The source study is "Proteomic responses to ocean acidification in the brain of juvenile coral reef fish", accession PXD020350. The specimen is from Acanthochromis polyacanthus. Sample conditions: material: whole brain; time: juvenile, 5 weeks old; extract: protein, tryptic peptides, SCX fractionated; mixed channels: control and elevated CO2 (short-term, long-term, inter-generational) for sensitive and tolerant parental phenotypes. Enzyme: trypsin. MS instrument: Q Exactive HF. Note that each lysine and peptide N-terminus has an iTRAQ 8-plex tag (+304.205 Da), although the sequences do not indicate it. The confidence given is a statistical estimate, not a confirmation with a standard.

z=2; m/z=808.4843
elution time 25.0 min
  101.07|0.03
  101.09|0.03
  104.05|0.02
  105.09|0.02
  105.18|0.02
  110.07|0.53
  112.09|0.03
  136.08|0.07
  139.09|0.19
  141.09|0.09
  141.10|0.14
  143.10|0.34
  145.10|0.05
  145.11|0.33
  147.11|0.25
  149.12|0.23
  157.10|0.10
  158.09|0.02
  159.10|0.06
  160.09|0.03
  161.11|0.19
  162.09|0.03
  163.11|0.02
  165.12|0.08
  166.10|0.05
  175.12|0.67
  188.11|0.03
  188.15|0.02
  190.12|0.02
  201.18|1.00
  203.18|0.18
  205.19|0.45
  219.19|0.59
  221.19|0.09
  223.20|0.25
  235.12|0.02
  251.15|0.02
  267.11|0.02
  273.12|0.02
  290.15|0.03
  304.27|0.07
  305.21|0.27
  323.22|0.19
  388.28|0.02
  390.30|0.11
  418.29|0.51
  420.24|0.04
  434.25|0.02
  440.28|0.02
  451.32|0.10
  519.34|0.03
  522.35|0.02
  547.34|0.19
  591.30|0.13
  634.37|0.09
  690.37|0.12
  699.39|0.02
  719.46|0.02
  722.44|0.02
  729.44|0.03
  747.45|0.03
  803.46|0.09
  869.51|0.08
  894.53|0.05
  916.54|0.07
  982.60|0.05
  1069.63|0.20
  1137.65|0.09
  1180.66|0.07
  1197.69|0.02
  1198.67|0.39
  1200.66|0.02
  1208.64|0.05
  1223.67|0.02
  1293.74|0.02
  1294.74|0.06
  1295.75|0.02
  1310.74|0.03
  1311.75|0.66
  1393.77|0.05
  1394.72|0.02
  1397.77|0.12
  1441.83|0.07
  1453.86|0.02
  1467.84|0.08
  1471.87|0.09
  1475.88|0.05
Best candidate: IESLFKDR
Conf.: 0.99
Elemental formula: C59[13C]14H122N18[15N]2O20; Error: -0.9 ppm; Explained intensity: 25%; Cleavages seen: 7 of 7; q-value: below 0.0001; Protein match: creatine kinase (CKB, A0A3Q1GAZ8); Location: 260-267; Organism: Acanthochromis polyacanthus; Measured neutral mass: 1614.954 Da; Order taken from the database: none
Ions assigned: 112.09: immonium R-NH3, 158.09: y1-NH3, 175.12: y1, 273.12: y2-NH3, 290.15: y2, 390.30: a1, 418.29: b1, 519.34: a2, 547.34: b2, 634.37: b3, 719.46: a4, 722.44: y3, 729.44: b4-H2O, 747.45: b4, 869.51: y4, 894.53: b5, 982.60: y5, 1069.63: y6, 1180.66: y7-H2O, 1198.67: y7, 1441.83: b7